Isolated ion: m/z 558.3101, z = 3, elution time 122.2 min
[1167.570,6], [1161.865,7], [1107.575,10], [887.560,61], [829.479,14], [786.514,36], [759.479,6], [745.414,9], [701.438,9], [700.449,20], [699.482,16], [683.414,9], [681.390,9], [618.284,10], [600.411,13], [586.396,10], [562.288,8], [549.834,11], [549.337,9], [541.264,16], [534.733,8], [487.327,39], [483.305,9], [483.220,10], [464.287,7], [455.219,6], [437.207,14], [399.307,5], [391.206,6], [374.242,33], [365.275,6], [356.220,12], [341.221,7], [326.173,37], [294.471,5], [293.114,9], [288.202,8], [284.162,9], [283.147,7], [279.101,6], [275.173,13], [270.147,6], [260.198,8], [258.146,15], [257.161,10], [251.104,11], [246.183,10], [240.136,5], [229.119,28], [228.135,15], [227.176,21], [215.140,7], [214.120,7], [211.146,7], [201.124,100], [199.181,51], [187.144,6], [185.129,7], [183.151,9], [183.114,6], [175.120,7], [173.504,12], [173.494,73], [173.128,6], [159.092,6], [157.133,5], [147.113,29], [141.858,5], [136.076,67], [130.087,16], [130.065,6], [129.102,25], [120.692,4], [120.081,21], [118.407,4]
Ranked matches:
  LIEPLDYENVIVQK: confident, 99%
Mods: none; Theoretical neutral mass: 1671.9083 Da; Precursor mass error: +0.1 ppm; Share of listed intensity explained: 38%; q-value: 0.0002; Neutral mass: 1671.908 Da; Residues whose order the peaks leave open: P4-L5, E8-N9
Explained peaks: 136.076: imm. Y, 199.181: a2, 487.327: y4, 326.173: internal PLD, 374.242: y3, 147.113: y1, 129.102: y1-H2O, 227.176: b2, 130.087: y1-NH3, 258.146: y2-NH3, 829.479: y7, 275.173: y2, 356.220: b3, 586.396: y5, 618.284: internal PLDYE, 257.161: y2-H2O, 1107.575: y9, 683.414: y6-NH3, 681.390: b6, 341.221: internal IVQ, 455.219: internal EPLD

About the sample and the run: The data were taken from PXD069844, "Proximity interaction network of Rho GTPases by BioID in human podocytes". Biological source: Homo sapiens. The sample: material: immortalized podocytes, streptavidin pulldown; treatment: BioID bait Rac1; genotype: wild type. The proteins were cleaved with trypsin. Note that the instrument was Orbitrap Fusion.